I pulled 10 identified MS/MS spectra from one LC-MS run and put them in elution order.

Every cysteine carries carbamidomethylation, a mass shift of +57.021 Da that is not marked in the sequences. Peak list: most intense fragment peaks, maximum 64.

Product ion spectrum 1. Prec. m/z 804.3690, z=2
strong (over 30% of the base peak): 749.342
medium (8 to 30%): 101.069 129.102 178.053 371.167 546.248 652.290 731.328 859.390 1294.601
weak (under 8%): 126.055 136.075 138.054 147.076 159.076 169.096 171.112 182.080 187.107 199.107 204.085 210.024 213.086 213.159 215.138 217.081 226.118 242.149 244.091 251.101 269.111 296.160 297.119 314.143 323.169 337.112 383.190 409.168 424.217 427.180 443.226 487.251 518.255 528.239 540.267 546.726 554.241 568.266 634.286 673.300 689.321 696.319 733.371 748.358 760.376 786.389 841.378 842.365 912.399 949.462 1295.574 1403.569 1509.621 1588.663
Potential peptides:
- GQQPPTSYPPQTGSY: firm, 99%
PTMs: none | Monoisotopic mass: 1606.7264 Da | Neutral mass: 1606.723 Da
Peaks accounted for:
749.342  y7
859.390  b8
101.069  imm(Q)
731.328  y7-H2O
652.290  y6
1294.601  y12
296.160  int. PPT
136.075  imm(Y)
226.118  int. QP
841.378  b8-H2O
182.080  y1
314.143  b3
323.169  int. QPP
297.119  b3-NH3
269.111  y2
424.217  int. QPPT
383.190  int. PPTS
912.399  y8
634.286  y6-H2O
842.365  b8-NH3
568.266  int. PPQTGS
427.180  y4
171.112  int. PT-CO
199.107  int. PT
251.101  y2-H2O
159.076  int. TG
696.319  b7
409.168  y4-H2O

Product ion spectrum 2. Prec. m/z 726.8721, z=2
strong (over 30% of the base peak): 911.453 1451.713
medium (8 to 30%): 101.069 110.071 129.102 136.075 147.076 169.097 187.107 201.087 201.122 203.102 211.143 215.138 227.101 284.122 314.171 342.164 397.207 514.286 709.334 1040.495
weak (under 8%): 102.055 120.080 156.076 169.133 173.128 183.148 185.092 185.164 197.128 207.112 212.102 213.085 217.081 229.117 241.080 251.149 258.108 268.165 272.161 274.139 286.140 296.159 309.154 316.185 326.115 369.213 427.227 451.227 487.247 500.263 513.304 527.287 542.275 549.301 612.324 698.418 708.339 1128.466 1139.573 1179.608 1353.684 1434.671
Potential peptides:
- EALVEPASESPRPA: good, 90%
PTMs: none | Monoisotopic mass: 1451.7256 Da | Neutral mass: 1451.730 Da
Peaks accounted for:
911.453  y9
514.286  a5
1040.495  y10
201.087  b2
314.171  b3
187.107  y2
397.207  int. VEPA
169.097  y2-H2O
527.287  y5
102.055  a1
1139.573  y11
296.159  b3-H2O
542.275  b5

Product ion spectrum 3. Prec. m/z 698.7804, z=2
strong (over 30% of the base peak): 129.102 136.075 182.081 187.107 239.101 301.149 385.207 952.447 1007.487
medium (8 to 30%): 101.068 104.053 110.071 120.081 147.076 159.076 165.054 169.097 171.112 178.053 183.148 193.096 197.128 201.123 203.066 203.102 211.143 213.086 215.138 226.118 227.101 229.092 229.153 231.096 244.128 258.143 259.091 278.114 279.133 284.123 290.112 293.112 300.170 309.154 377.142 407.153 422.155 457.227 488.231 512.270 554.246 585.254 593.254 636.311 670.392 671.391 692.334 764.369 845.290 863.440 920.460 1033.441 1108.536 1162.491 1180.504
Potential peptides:
- GGYEEYSGLSDGY: good, 90%
PTMs: none | Monoisotopic mass: 1395.5467 Da | Neutral mass: 1395.546 Da
Peaks accounted for:
136.075  imm(Y)
182.081  y1
239.101  y2
278.114  b3
593.254  y6-H2O
554.246  y5
407.153  b4
Likely co-fragmented peptide: SAMTSGVQSVMGSR/2 at m/z 699.33, with b2 159.076, y6 636.311, y7 764.369, y8 863.440, y9 920.460, y10 1007.487, y11 1108.536

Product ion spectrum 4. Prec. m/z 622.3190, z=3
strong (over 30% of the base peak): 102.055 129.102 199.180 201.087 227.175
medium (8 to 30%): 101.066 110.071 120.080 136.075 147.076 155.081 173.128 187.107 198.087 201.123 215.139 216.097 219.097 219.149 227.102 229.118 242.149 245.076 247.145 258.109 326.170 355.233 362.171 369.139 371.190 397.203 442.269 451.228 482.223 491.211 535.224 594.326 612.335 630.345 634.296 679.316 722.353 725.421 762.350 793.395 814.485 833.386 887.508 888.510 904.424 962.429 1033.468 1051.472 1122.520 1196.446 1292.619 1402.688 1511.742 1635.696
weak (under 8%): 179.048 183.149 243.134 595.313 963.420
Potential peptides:
- LLQSSTIAAQVHDGPQEA: good, 90%
PTMs: none | Monoisotopic mass: 1863.9327 Da | Neutral mass: 1863.935 Da
Peaks accounted for:
201.087  y2-H2O
199.180  a2
102.055  imm(E)
227.175  b2
612.335  b6-H2O
355.233  b3
110.071  imm(H)
1033.468  y10-H2O
219.097  y2
1122.520  y11
1051.472  y10
630.345  b6
725.421  b7-H2O
962.429  y9-H2O
442.269  b4
963.420  y9-NH3

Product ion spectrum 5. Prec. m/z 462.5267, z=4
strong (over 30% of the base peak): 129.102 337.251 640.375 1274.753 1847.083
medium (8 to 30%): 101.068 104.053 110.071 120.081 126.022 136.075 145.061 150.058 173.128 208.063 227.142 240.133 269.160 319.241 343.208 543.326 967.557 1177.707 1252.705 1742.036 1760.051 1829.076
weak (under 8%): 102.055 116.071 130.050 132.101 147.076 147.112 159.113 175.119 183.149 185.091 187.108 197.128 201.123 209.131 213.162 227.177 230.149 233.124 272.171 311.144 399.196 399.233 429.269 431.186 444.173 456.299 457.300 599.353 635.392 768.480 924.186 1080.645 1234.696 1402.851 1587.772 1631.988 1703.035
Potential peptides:
- SGATKKPPLAQKPSIAPR: firm, 99%
PTMs: none | Monoisotopic mass: 1846.0789 Da | Neutral mass: 1846.078 Da
Peaks accounted for:
1847.083  p
640.375  y6
1274.753  y12
1177.707  y11
1760.051  y17
145.061  b2
967.557  y9
543.326  y5
343.208  y3
1742.036  y17-H2O
175.119  y1
1703.035  y16
1080.645  y10
768.480  y7
456.299  y4
1631.988  y15
1402.851  y13
272.171  y2

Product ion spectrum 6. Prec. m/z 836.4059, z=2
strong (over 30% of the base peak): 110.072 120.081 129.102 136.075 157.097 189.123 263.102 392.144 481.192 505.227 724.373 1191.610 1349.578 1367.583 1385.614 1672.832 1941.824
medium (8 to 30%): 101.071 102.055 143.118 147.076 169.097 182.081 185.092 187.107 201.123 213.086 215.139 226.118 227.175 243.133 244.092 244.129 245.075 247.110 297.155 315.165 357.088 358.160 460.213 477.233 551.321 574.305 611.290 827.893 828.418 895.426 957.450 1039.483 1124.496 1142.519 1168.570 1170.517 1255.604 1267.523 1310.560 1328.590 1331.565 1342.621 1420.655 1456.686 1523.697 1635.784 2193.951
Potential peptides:
- VGSSSSSFRGSMGTGVGL-(amid): good, 90%
PTMs: amidation on the C-terminus | Monoisotopic mass: 1670.8046 Da | Neutral mass: 1670.797 Da
Peaks accounted for:
129.102  a2
1385.614  b15
505.227  b6
157.097  b2
120.081  imm(F)
226.118  b3-H2O
1039.483  b11
315.165  int. GTGV
1328.590  b14
827.893  p-NH3(2+)
895.426  b9
1142.519  a12
477.233  a6
1170.517  b12
1523.697  b17-H2O
244.129  b3

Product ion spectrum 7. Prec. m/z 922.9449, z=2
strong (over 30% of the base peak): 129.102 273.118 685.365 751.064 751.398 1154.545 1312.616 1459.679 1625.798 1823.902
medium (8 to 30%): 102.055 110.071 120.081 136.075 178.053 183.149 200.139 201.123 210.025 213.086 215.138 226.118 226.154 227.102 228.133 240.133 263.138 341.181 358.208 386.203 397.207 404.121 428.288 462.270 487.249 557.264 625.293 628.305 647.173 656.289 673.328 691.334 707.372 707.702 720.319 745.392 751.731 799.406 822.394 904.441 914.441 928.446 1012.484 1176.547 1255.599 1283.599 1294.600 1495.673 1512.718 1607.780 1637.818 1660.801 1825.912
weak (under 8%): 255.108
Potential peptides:
- ASNIFGTPEENPPSWAK: firm, 99%
PTMs: none | Monoisotopic mass: 1843.8741 Da | Neutral mass: 1843.875 Da
Peaks accounted for:
129.102  y1-H2O
1154.545  y10
685.365  y6
1312.616  y12
273.118  b3
1459.679  y13
799.406  y7
358.208  a4
386.203  b4
201.123  y2-NH3
120.081  imm(F)
691.334  b7
200.139  y2-H2O
928.446  y8
1294.600  y12-H2O
1255.599  y11
102.055  imm(E)
673.328  b7-H2O
628.305  y11(2+)
255.108  b3-H2O

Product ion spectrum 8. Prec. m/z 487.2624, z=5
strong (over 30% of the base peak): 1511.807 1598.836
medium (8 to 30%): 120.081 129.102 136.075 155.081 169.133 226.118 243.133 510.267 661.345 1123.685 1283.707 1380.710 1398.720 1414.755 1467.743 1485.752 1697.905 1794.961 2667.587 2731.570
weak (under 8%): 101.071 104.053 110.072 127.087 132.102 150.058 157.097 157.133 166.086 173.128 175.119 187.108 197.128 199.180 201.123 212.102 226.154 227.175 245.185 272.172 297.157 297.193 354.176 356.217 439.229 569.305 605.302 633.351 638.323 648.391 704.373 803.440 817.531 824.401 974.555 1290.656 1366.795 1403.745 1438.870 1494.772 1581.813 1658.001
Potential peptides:
- VGQPGAAGPVSPMCPGRIRHFKI: firm, 99%
PTMs: only the fixed ones | Monoisotopic mass: 2431.2729 Da | Neutral mass: 2431.276 Da
Peaks accounted for:
1511.807  y12
1598.836  y13
129.102  a2
1414.755  y11
1283.707  y10
1794.961  y15
1697.905  y14
510.267  b6
169.133  int. PV-CO
120.081  imm(F)
155.081  int. PG
1123.685  y9
226.118  int. QP
110.072  imm(H)
354.176  int. QPGA
101.071  imm(Q)
127.087  int. PG-CO
1581.813  y13-NH3
197.128  int. PV
132.102  y1
638.323  b8
157.097  b2
1494.772  y12-NH3
439.229  b5
104.053  imm(M)
187.108  int. VS
297.157  int. PGAA

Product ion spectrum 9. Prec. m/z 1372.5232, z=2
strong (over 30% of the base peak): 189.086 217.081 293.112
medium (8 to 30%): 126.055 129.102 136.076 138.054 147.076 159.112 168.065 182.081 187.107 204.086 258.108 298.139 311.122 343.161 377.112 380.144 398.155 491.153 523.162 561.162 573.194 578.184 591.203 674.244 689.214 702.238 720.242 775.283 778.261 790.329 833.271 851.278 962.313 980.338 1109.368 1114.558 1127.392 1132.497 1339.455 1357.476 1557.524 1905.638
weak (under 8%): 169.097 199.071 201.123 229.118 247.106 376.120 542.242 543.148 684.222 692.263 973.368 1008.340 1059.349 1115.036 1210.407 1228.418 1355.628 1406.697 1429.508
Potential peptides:
- TGEGMDEMEFTEAESNM(ox)NDLVSEY: good, 90%
PTMs: oxidation on M17 | Monoisotopic mass: 2743.0459 Da | Neutral mass: 2743.032 Da
Peaks accounted for:
293.112  y2-H2O
1127.392  b10
962.313  b9-H2O
136.076  imm(Y)
398.155  y3
980.338  b9
182.081  y1
833.271  b8-H2O
702.238  b7-H2O
573.194  b6-H2O
377.112  int. M(ox)ND
1109.368  b10-H2O
1339.455  b12-H2O
851.278  b8
720.242  b7
591.203  b6
491.153  int. NM(ox)ND
1905.638  b17
380.144  y3-H2O
1357.476  b12
311.122  y2
1210.407  b11-H2O
1228.418  b11

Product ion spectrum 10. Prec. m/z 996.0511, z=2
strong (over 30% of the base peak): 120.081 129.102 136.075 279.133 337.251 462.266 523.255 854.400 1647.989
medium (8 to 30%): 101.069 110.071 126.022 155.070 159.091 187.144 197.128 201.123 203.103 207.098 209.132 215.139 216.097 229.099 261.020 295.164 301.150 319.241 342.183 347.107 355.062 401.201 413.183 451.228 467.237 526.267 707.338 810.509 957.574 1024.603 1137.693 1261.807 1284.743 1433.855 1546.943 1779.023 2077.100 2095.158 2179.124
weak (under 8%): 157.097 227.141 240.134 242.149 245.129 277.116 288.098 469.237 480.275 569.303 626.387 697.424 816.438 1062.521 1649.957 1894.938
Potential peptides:
- VLDPKSTIVAIFPSPMLY: good, 90%
PTMs: none | Monoisotopic mass: 1990.0849 Da | Neutral mass: 1990.088 Da
Peaks accounted for:
120.081  imm(F)
523.255  y4
854.400  y7
136.075  imm(Y)
707.338  y6
342.183  int. PML
413.183  int. PSPM
526.267  int. PSPML
1137.693  b11
1284.743  b12
295.164  y2
1024.603  b10
626.387  int. PKSTIV

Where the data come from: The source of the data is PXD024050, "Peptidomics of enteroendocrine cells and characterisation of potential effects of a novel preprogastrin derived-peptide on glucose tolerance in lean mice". Material from Mus musculus was analysed. Sample preparation did not include digestion with a protease. Acquisition instrument: Q Exactive.